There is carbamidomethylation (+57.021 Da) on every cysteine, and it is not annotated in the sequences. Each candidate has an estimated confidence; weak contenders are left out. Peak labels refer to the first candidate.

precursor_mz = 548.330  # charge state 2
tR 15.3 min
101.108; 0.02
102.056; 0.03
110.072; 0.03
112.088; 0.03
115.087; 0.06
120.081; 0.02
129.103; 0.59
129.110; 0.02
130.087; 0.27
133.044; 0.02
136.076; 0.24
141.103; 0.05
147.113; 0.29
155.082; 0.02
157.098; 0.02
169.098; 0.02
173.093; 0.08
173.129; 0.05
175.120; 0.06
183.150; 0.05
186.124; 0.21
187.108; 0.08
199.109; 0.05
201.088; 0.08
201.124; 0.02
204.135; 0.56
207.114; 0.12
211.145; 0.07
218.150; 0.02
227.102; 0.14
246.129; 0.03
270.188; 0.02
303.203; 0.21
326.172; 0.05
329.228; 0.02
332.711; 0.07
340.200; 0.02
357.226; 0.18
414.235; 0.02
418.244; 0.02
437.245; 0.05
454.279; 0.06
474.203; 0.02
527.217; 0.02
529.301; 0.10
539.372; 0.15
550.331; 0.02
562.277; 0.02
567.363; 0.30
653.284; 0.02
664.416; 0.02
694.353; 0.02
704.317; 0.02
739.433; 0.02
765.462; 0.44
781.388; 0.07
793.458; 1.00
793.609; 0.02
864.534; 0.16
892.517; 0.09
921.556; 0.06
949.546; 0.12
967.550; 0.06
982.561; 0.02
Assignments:
147.113,y1
204.135,y2
303.203,y3
529.301,y5
739.433,y7
982.561,y9
201.124,b2
357.226,b3
454.279,b4
567.363,b5
664.416,b6
332.711,b6^2
793.458,b7
949.546,b9
129.103,y1-18
130.087,y1-17
186.124,y2-18
187.108,y2-17
414.235,y4-18
340.200,b3-17
550.331,b5-17
173.129,a2
329.228,a3
539.372,a5
765.462,a7
921.556,a9
157.098,internal VG
183.150,internal PL-28
199.109,internal PE-28
211.145,internal PL
227.102,internal PE
326.172,internal PEV
101.108,Imm-K
102.056,Imm-E
112.088,Imm-R-17
Proposed sequence: ISRPLPEVGK
Confidence: 99%
Mods: none; Molecular formula: C49H86N14O14; Calculated monoisotopic mass: 1094.6448 Da; Matched intensity: 79%; Backbone bonds with an ion: 9 of 9; Precursor neutral mass: 1094.645 Da; Residues the ladder does not order: none

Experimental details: The sample was prepared from Homo sapiens. Protein cleavage by trypsin. Recorded with HCD fragmentation (instrument: Q Exactive).